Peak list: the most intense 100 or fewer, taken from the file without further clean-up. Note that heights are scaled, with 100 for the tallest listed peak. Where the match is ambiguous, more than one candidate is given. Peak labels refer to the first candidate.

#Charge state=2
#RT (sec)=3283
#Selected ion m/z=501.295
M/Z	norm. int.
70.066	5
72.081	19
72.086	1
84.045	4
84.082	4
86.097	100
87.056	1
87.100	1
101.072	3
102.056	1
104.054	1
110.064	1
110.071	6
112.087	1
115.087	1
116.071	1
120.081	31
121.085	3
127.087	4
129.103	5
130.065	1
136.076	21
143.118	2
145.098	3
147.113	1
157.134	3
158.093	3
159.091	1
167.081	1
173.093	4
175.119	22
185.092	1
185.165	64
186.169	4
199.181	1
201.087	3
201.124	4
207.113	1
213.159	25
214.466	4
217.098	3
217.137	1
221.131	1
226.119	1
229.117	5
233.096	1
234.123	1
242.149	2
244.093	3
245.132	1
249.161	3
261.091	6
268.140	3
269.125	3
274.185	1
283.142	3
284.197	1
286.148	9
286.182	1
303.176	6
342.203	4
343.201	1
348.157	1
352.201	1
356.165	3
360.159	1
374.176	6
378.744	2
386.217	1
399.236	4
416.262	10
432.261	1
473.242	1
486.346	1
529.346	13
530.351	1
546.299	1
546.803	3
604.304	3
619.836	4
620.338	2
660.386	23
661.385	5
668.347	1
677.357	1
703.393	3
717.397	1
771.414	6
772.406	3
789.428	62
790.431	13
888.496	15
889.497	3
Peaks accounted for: 72.081 is imm V; 84.045 is imm E-H2O; 86.097 is imm L/I; 87.100 is imm L/I iso1; 101.072 is imm Q; 102.056 is imm E; 104.054 is imm M; 112.087 is imm R-NH3; 158.093 is y1-NH3; 175.119 is y1; 185.165 is a2; 186.169 is a2 iso1; 201.124 is internal-VE-CO; 213.159 is b2; 217.137 is internal-ML-CO; 229.117 is internal-VE; 233.096 is internal-EM-CO; 242.149 is internal-IQ; 245.132 is internal-ML; 261.091 is internal-EM; 286.148 is y2-NH3; 303.176 is y2; 342.203 is b3; 356.165 is internal-EML-H2O; 360.159 is internal-VEM; 374.176 is internal-EML; 399.236 is y3-NH3; 416.262 is y3; 473.242 is b4; 529.346 is y4; 530.351 is y4 iso1; 660.386 is y5; 661.385 is y5 iso1; 771.414 is y6-H2O; 772.406 is y6-NH3; 789.428 is y6; 790.431 is y6 iso1; 888.496 is y7; 889.497 is y7 iso1
Possible identities:
1) IVEMLIQR - confident
Monoisotopic mass: 1000.5739 Da
Matched intensity: 74%
Source protein: Protein kinase domain-containing protein (DPMN_108067, A0A9D4K8C6)
Location: 49-56
Species: Dreissena polymorpha
Observed mass: 1000.575 Da

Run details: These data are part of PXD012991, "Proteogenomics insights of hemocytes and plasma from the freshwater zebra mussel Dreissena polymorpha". The sample analysed here came from Dreissena polymorpha. The proteins underwent trypsin digestion. Instrument of acquisition: Q Exactive.